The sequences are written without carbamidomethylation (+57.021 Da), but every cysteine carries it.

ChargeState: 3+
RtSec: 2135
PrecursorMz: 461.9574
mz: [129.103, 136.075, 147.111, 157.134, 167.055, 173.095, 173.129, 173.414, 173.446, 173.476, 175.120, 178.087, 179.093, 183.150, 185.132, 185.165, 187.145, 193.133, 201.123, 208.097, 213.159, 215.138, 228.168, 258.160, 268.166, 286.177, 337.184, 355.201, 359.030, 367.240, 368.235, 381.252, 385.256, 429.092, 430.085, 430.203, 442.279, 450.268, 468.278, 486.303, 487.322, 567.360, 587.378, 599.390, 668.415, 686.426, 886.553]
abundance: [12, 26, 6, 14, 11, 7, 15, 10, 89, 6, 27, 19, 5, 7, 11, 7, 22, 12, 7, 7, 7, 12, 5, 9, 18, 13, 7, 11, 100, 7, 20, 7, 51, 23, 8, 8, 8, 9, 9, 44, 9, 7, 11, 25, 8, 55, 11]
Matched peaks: a2 157.13; y1 175.12; y3^2 193.13; b3-H2O 268.17; b3 286.18; y3-NH3 368.24; b4-H2O 381.25; y3 385.26; y4 486.30; b6-H2O 567.36; y5 599.39; y6-H2O 668.42; y6 686.43; y8 886.55
Best hit: IATLVSLSLTPLR
Est. probability: 99%
PTMs: none | Molecular formula: C63H114N16O18 | Calculated monoisotopic mass: 1382.8497 Da | Precursor mass error: +0.5 ppm | Bonds covered: 7 of 12 | Observed mass: 1382.850 Da | Order taken from the database: I1-T3, L4-V5, S6-L7, P11-L12

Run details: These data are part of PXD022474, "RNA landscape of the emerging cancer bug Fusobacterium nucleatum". The origin of the sample is Fusobacterium nucleatum subsp. nucleatum ATCC 23726. The sample: strain: ATCC 23726. The sample was digested using trypsin. Precursors were fragmented using HCD; instrument: Orbitrap Fusion.